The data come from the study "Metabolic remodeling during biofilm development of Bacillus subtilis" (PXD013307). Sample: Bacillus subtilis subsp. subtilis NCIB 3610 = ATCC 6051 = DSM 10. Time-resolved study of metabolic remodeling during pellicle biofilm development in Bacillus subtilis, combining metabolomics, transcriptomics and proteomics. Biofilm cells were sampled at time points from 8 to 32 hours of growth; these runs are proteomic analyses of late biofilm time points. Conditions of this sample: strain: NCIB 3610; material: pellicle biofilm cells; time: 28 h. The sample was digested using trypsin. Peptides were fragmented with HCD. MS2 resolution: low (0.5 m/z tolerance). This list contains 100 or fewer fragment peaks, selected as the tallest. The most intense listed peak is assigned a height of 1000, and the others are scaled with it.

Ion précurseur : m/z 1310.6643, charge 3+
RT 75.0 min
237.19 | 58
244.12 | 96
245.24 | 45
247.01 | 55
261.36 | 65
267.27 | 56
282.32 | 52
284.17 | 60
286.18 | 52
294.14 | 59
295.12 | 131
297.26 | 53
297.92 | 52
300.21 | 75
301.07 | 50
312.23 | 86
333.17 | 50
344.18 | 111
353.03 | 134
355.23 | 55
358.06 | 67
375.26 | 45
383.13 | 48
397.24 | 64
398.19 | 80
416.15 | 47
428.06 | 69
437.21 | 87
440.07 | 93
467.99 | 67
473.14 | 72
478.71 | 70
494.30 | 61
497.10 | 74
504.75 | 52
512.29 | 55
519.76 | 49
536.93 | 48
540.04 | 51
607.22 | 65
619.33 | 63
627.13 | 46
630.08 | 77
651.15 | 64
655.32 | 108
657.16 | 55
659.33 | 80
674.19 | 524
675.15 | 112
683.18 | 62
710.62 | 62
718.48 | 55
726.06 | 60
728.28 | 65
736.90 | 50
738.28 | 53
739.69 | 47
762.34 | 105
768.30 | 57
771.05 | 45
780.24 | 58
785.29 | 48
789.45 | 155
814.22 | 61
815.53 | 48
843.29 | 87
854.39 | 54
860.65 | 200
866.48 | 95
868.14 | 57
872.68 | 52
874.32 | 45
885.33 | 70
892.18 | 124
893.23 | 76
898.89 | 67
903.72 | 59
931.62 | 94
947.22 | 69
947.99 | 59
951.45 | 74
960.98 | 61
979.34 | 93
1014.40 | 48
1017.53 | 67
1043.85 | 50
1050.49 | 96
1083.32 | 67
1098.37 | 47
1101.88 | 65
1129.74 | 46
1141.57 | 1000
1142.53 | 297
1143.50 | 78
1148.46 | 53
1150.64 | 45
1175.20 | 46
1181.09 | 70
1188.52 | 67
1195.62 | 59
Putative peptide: FFGIGESQLEADLEDIIDAQTNPTIAPLAADGEVTLR
Estimated confidence: 90%
Monoisotopic mass: 3928.9582 Da
Mass error: +3.3 ppm
Matched intensity: 35%
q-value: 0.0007
Protein: Putative competence-damage inducible protein (cinA, P46323)
Measured neutral mass: 3928.971 Da
Order not shown by the fragments: G3-S7, E10-N22, P23-A26, P27-L28, G32-R37
Peak annotations: 295.12 = b2; 674.19 = y6; 675.15 = y6+i; 738.28 = b7; 762.34 = y15(2+); 789.45 = y7; 843.29 = y8-NH3; 860.65 = y8; 866.48 = b8; 931.62 = y9; 979.34 = b9; 1141.57 = y11; 1142.53 = y11+i